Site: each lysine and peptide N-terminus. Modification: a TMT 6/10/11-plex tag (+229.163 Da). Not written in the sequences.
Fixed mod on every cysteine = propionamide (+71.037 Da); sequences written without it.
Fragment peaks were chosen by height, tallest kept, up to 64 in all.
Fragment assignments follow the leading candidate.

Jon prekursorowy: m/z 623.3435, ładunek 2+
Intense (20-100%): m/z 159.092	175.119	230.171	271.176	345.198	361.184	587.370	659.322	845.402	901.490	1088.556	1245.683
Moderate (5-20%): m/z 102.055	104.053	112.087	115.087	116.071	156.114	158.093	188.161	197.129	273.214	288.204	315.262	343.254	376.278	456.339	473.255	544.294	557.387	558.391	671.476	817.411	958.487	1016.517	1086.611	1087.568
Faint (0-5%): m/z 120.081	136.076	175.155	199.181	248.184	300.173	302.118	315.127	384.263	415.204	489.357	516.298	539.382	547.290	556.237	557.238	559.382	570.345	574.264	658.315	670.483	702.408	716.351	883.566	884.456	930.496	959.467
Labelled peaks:
* 175.119 = y(1) +R
* 288.204 = y(2) +L
* 587.370 = y(4) +WL
* 901.490 = y(7) +QAD
* 345.198 = b(1) +D
* 473.255 = b(2) +Q
* 544.294 = b(3) +A
* 659.322 = b(4) +D
* 845.402 = b(5) +W
* 958.487 = b(6) +L
* 158.093 = y(1)-NH3
* 271.176 = y(2)-NH3
* 384.263 = y(3)-NH3
* 570.345 = y(4)-NH3
* 516.298 = a(3)
* 817.411 = a(5)
* 930.496 = a(6)
* 1245.683 = prec
* 300.173 = int WL
* 112.087 = immonium R-NH3
* 159.092 = immonium W
* 230.171 = intact tag
Ranked matches: {"DQADWLLR": "99%"}
Modified residues: only the fixed ones
Theoretical neutral mass: 1244.6716 Da
Precursor error: +0.7 ppm
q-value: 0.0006
Source protein: Adenylate cyclase type 9 (Adcy9, P51830)
Position in protein: 1026-1033
Residues whose order the peaks leave open: none

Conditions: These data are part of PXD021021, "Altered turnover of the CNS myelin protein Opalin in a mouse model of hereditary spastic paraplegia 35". Sample organism: Mus musculus. Conditions of this sample: material: brain myelin; mixed conditions: wild type and FA2H knockout at 6, 13 and 17 months. Digest: trypsin. The instrument used was LTQ Orbitrap Velos. These are deconvoluted peaks, so an ion of higher charge, the precursor included, can appear at its 1+ m/z.